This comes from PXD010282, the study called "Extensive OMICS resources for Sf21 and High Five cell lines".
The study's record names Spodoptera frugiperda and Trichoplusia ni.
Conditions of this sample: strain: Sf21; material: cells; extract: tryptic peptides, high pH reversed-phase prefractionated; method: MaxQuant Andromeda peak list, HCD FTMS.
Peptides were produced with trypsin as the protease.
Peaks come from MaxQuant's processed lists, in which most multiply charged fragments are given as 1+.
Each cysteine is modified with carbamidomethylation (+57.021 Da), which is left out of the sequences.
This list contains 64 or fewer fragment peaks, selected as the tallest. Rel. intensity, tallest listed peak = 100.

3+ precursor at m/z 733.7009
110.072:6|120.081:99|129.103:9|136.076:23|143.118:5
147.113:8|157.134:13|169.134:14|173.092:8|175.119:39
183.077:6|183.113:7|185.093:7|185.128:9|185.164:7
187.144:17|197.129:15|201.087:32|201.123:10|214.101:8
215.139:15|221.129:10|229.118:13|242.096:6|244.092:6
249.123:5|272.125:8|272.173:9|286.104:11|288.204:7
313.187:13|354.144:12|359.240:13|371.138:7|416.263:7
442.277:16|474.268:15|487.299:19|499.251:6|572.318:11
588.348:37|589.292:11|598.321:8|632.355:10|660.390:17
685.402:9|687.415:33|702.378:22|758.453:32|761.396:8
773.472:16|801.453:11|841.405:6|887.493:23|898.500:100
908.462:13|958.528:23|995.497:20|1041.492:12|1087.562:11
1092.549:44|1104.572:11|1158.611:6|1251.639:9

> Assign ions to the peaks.
157.134: a2
175.119: y1
185.128: b2
272.125: AEA internal
288.204: y2
313.187: b3
416.263: y3
487.299: y4
499.251: b5
588.348: y5
598.321: b6
687.415: y6
758.453: y7
841.405: b8
887.493: y8
958.528: y9
1041.492: b10
1158.611: y11

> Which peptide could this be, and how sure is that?
ALQADVQDAEAEAEAVTAQLR
ID confidence: 99%